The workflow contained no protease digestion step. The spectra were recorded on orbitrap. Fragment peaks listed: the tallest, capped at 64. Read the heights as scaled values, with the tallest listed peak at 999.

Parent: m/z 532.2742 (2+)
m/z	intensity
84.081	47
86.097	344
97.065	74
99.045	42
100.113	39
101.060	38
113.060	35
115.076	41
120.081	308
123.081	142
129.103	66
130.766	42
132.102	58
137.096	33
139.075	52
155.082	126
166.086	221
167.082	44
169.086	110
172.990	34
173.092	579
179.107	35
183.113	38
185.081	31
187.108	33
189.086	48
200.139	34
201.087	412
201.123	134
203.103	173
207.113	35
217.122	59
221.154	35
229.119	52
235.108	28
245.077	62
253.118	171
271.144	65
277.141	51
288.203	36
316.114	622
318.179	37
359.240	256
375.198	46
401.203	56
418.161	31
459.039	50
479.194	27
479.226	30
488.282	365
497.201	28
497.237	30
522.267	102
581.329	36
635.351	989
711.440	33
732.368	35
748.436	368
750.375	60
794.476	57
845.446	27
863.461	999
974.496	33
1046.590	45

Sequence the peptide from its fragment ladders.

Precursor m/z 532.2742 at 2+ works out to 1062.534 Da neutral mass.

Start at 19.018 (water plus a proton) and follow the y series from the C-terminus:
y1 132.102: +113.084 = L/I
y2 288.203: +156.101 = R
y3 359.240: +71.037 = A
y4 488.282: +129.042 = E
y5 635.351: +147.069 = F
y6 748.436: +113.085 = L/I
y7 863.461: +115.025 = D
Last y ion to MH+: 200.08 = perhaps A + E, or C + P (order unknown)

From a start of one proton (1.007), the b ions read from the N-terminal end:
b2 201.087: +200.080 = perhaps A + E, or C + P (order unknown)
b3 316.114: +115.027 = D

That gives {200.080}DLFEARL; these steps do not settle the rest. L = Leu or Ile.

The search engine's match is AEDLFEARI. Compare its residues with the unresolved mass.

The gap of 200.080 is AE, calculated 200.080.
Peptide mass: 1062.535 Da (calculated).

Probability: 0.99
Peak identities:
86.097 imm(L/I)
120.081 imm(F)
132.102 y1
173.092 a2
201.087 b2
201.123 internal-DL-CO
229.119 internal-DL
245.077 internal-ED
288.203 y2
316.114 b3
318.179 y5++
359.240 y3
488.282 y4
635.351 y5
748.436 y6
845.446 y7-H2O
863.461 y7
974.496 y8-H2O